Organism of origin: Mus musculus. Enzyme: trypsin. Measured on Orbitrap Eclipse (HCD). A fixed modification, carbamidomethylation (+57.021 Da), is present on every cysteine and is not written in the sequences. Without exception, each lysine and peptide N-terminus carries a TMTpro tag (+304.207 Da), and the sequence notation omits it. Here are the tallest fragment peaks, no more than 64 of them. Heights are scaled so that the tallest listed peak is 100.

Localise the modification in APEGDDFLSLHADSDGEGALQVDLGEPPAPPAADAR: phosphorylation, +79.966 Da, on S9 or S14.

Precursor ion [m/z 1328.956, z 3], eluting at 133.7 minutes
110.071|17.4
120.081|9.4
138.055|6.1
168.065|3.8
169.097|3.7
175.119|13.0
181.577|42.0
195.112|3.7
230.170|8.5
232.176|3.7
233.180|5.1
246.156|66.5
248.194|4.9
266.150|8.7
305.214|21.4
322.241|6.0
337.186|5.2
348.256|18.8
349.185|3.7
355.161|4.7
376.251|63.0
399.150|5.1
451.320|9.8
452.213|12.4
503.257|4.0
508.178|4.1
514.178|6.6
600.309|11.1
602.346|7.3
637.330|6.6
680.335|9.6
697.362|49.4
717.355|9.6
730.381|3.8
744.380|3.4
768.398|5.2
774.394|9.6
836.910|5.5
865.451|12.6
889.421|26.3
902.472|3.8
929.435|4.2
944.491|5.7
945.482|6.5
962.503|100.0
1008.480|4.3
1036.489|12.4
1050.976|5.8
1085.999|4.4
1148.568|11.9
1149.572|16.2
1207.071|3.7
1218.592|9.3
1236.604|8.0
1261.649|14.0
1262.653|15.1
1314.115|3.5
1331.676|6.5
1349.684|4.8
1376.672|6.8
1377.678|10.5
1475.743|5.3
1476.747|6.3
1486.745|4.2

S14 is the site: APEGDDFLSLHADS(ph)DGEGALQVDLGEPPAPPAADAR. The observation of b13 2+ at 836.910, b9 at 1236.604 and b10 at 1349.684 is consistent with S14 and inconsistent with S9.

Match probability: 99%
Assignments:
175.12,y1
246.16,y2
503.26,y5
600.31,y6
697.36,y7
349.19,y7 2+
768.40,y8
865.45,y9
962.50,y10
1148.57,y12
1261.65,y13
1376.67,y14
1475.74,y15
376.25,b1
602.35,b3
774.39,b5
889.42,b6
1036.49,b7
1149.57,b8
1236.60,b9
1349.68,b10
1486.75,b11
836.91,b13 2+
680.34,y7-NH3
944.49,y10-H2O
945.48,y10-NH3
1218.59,b9-H2O
1331.68,b10-H2O
1086.00,b19-H3PO4 2+
348.26,a1
169.10,internal-PA
195.11,internal-PP
266.15,internal-PPA
337.19,internal-APPA
355.16,internal-PAAD
399.15,internal-PEGD
452.21,internal-PPAAD
514.18,internal-PEGDD
110.07,imm H
120.08,imm F
305.21,cleaved tag
1262.65,y13 iso1
1377.68,y14 iso1
1476.75,y15 iso1